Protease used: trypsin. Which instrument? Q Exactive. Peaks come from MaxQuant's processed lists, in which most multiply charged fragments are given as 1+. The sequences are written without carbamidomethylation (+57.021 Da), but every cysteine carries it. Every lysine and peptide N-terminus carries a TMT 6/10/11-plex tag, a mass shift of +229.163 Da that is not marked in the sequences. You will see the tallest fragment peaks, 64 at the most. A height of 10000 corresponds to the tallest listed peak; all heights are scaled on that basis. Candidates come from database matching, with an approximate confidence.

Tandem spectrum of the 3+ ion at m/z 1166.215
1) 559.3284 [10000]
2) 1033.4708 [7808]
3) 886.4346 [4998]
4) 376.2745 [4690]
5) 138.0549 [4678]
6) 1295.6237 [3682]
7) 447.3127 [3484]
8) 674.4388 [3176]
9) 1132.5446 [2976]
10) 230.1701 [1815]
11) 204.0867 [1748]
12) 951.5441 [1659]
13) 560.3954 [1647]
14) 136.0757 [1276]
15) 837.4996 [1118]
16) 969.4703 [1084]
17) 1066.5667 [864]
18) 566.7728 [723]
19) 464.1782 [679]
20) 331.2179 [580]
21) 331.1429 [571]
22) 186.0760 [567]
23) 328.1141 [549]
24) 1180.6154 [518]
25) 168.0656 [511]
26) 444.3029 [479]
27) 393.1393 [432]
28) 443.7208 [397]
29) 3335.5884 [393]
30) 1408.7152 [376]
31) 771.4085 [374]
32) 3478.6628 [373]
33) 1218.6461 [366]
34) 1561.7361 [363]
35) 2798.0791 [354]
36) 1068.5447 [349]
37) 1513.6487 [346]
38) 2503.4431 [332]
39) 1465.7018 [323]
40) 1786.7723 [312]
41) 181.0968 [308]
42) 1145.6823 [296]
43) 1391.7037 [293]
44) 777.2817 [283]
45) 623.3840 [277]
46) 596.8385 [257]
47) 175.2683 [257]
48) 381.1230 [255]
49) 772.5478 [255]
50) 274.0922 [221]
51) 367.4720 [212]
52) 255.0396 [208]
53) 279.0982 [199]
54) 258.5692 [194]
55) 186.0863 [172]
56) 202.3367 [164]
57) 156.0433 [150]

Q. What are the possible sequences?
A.
1) TLDPDDM[Oxidation]VYCGIYDNALDNDNYNLAK 0.99

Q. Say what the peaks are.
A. 559.33 (b3); 1033.47 (b7); 886.43 (b6); 376.27 (y1); 447.31 (y2); 674.44 (y4); 1132.54 (b8); 230.17 (intact tag); 951.54 (y6); 560.40 (y3); 136.08 (imm Y); 837.50 (y5); 969.47 (b7-CH4SO); 1066.57 (y7); 464.18 (int(YDNA)); 331.22 (b1); 331.14 (int(CGI)); 328.11 (int(DPD)); 1180.62 (y8); 444.30 (b2); 393.14 (int(YDN)); 1408.72 (y10); 771.41 (b5); 1561.74 (b12-CH4SO); 1068.54 (b8-CH4SO); 1391.70 (y10-NH3); 381.12 (int(YCG)); 279.10 (int(YD)); 186.09 (int(NA))

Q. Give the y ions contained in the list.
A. y1, y2, y3, y4, y5, y6, y7, y8 and y10.

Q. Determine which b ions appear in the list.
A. b1, b2, b3, b5, b6, b7 and b8.

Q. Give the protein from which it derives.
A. Glycogen debranching enzyme (AGL, P35573), residues 1416 to 1441.